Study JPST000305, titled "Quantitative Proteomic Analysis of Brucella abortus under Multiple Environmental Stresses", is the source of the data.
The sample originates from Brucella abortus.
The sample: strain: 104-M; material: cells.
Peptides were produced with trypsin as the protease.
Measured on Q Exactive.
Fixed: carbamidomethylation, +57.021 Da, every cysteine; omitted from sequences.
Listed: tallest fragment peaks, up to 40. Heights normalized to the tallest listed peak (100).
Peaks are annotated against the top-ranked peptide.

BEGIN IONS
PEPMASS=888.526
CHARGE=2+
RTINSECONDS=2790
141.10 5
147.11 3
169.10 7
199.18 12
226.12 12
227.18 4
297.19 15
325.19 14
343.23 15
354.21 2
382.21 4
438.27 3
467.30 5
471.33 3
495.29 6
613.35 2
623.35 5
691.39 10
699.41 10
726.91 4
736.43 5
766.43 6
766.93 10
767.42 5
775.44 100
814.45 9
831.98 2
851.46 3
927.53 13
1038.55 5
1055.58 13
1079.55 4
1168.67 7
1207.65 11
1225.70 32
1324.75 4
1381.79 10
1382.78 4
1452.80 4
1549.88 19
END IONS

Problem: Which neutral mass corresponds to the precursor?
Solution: It comes to 1775.037 Da, via (m/z − 1.00728) × 2.

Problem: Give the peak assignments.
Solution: 147.11 y1 +K; 343.23 y3 +PV; 471.33 y4 +K; 699.41 y6 +NN; 814.45 y7 +D; 927.53 y8 +I; 1055.58 y9 +Q; 1168.67 y10 +L; 1225.70 y11 +G; 613.35 y11^2+; 1324.75 y12 +V; 1381.79 y13 +G; 691.39 y13^2+; 726.91 y14^2+ +A; 1549.88 y15 +P; 775.44 y15^2+; 831.98 y16^2+ +I; 227.18 b2 +LI; 1038.55 y9-NH3; 766.43 y15-H2O^2+; 766.93 y15-NH3^2+; 199.18 a2; 226.12 int. PAG; 382.21 int. PAGVG; 495.29 int. PAGVGL

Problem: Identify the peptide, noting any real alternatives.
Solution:
#1 LIPAGVGLQIDNNKPVK: 0.99

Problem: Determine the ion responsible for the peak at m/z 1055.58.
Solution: For m/z 1055.58, the assignment is y9: the last 9 residues (QIDNNKPVK), charge 1+.

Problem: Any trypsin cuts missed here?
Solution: No.